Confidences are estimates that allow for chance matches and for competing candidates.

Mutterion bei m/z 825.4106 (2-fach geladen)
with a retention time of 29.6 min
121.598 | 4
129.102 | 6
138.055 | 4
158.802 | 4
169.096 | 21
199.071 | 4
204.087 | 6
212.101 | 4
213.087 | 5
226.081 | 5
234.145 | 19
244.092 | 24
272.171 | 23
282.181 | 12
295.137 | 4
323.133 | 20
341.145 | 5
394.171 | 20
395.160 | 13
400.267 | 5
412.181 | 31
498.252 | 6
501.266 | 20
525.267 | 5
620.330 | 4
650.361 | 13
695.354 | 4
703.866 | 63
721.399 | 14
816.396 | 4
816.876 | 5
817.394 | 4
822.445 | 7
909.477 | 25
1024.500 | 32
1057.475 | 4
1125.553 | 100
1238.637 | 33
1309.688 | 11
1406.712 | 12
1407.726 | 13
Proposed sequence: ENPAITDSTASYKPR
Conf.: secure
Mods: none; Chemical formula: C70H112N20O26; Error: +0.6 ppm; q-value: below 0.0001; Order taken from the database: E1-N2, S11-Y12, P14-R15
Explained peaks:
| m/z | ion |
|---|---|
| 169.096 | internal PA |
| 212.101 | internal NP |
| 226.081 | b2-H2O |
| 244.092 | b2 |
| 272.171 | y2 |
| 282.181 | internal PAI |
| 323.133 | b3-H2O |
| 341.145 | b3 |
| 394.171 | b4-H2O |
| 395.160 | b4-NH3 |
| 400.267 | y3 |
| 412.181 | b4 |
| 498.252 | internal PAITD |
| 525.267 | b5 |
| 650.361 | y5 |
| 695.354 | y13-NH3++ |
| 703.866 | y13++ |
| 721.399 | y6 |
| 816.396 | p-H2O++ |
| 822.445 | y7 |
| 909.477 | y8 |
| 1024.500 | y9 |
| 1125.553 | y10 |
| 1238.637 | y11 |
| 1406.712 | y13 |
| 1407.726 | y13 iso1 |

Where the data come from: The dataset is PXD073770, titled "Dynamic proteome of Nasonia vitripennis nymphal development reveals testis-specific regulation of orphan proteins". Species: Nasonia vitripennis. Proteins were proteolysed with trypsin. The instrument in this experiment was Q Exactive HF.